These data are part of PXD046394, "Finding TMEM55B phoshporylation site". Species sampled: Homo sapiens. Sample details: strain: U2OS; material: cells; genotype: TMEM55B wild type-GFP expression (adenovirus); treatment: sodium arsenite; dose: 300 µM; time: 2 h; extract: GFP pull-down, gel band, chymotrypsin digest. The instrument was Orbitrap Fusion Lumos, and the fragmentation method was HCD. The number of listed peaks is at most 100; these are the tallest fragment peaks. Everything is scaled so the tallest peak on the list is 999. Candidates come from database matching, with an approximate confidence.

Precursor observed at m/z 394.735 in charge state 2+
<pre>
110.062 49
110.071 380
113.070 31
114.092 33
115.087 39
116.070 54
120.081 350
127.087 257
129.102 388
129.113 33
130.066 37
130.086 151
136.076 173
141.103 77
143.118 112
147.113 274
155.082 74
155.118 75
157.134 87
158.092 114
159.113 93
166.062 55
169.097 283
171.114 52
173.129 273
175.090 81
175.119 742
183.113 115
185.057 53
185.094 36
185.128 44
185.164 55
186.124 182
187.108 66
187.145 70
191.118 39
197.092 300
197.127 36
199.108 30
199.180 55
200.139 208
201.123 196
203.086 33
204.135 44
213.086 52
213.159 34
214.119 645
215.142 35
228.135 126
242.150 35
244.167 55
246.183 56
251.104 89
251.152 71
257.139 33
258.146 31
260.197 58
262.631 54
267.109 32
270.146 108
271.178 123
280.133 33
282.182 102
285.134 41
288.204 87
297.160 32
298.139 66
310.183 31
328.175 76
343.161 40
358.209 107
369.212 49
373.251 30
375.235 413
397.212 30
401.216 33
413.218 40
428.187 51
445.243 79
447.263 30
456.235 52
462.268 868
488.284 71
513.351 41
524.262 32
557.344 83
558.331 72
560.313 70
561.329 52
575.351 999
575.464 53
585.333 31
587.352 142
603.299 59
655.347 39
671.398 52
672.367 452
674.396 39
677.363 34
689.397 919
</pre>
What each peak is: 175.119 -> y1 +R, 288.204 -> y2 +I, 375.235 -> y3 +S, 462.268 -> y4 +S, 575.351 -> y5 +L, 689.397 -> y6 +N, 214.119 -> b2 +VN, 158.092 -> y1-NH3, 271.178 -> y2-NH3, 358.209 -> y3-NH3, 445.243 -> y4-NH3, 557.344 -> y5-H2O, 672.367 -> y6-NH3, 197.092 -> b2-NH3, 397.212 -> b4-NH3, 186.124 -> a2, 173.129 -> internal LS-CO, 183.113 -> internal LS-H2O, 200.139 -> internal NL-CO, 201.123 -> internal LS, 228.135 -> internal NL, 129.113 -> imm(R)
Leading candidate: VNLSSIR (0.99)
Mods: none
Chemical formula: C33H61N11O11
Calculated mass: 787.4552 Da
Intensity explained: 54%
Cleavages seen: 6 of 6
Observed mass: 787.455 Da